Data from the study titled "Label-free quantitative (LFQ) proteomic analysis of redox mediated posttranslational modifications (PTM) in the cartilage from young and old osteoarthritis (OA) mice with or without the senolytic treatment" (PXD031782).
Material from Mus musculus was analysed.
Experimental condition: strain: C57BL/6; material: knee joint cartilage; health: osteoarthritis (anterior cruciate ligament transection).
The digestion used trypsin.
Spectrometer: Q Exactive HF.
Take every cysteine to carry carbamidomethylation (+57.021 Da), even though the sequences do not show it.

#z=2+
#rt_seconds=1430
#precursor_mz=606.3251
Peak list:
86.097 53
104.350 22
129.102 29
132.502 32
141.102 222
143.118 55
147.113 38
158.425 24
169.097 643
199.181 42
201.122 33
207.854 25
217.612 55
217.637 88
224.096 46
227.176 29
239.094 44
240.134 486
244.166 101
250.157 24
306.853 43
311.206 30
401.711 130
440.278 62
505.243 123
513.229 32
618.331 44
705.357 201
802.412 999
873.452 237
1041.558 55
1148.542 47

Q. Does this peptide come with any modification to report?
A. No, nothing to report.

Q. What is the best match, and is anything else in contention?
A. VAPAAPSITCPK (high, 99%)

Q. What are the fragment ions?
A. 86.097: immonium L/I; 129.102: y(1)-H2O; 141.102: AP-CO internal; 143.118: a(2); 147.113: y(1); 169.097: AP internal; 240.134: APA internal; 244.166: y(2); 250.157: b(3)-H2O; 401.711: y(7)^2; 505.243: y(4); 618.331: y(5); 705.357: y(6); 802.412: y(7); 873.452: y(8); 1041.558: y(10)

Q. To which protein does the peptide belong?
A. Procollagen C-endopeptidase enhancer 1 (Pcolce, Q61398), residues 332 to 343.